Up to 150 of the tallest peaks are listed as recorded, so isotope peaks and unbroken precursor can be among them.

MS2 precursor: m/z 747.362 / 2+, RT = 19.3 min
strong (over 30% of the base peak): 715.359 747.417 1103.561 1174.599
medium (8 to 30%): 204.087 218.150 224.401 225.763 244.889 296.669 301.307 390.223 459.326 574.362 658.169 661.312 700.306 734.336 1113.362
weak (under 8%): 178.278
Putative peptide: TAM(+15.99)AGEDVEDIKAK
Est. probability: 0.90
Explained intensity: 45% | Stretches of unproven order: T1-A2, G5-E9, I11-K12, A13-K14
Identified fragments: y2 (218.15) | y4 (459.33) | y5 (574.36) | y12²⁺ (661.31) | precursor-CH4SO²⁺ (715.36) | y10 (1103.56) | y11 (1174.60)

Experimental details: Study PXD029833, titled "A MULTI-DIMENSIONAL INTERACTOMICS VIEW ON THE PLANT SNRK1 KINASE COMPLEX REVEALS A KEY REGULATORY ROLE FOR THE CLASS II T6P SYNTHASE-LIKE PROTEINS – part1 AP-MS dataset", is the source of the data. Sample organism: Arabidopsis thaliana. The proteins were cleaved with trypsin.